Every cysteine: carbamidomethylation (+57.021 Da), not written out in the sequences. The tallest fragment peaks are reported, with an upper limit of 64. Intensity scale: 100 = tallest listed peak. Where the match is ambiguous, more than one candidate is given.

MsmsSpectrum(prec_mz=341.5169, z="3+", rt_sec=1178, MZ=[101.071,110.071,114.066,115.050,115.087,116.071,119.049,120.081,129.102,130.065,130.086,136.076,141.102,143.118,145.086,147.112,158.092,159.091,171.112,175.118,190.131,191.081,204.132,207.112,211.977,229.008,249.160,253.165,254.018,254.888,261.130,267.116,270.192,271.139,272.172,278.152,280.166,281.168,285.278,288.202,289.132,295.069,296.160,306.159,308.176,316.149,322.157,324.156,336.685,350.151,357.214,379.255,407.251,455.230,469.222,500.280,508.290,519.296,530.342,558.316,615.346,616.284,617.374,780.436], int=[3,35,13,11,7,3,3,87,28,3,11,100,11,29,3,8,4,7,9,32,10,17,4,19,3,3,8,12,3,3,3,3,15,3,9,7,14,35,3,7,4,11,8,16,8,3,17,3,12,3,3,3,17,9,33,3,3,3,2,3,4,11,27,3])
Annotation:
175.118	y1 +R
306.159	y2 +M
469.222	y3 +Y
616.284	y4 +F
455.230	y6++ +RH
270.192	b2 +IR
407.251	b3 +H
204.132	b3++
158.092	y1-NH3
289.132	y2-NH3
253.165	b2-NH3
379.255	a3
110.071	imm H
120.081	imm F
136.076	imm Y
Top hit: IRHFYMR (99%)
Mods: none
Calculated monoisotopic mass: 1021.5280 Da
Precursor error: +0.9 ppm
Cleavages seen: 6 of 6
Protein: GTP-binding protein 4 (GTPBP4, Q9BZE4)
Protein's organism: Homo sapiens
Residues the ladder does not order: none

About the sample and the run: The analysed material came from Homo sapiens. Sample conditions: extract: K-GG peptide immunoprecipitation; dose: 1 mg protein input. The peptides result from digestion with trypsin. These are HCD spectra.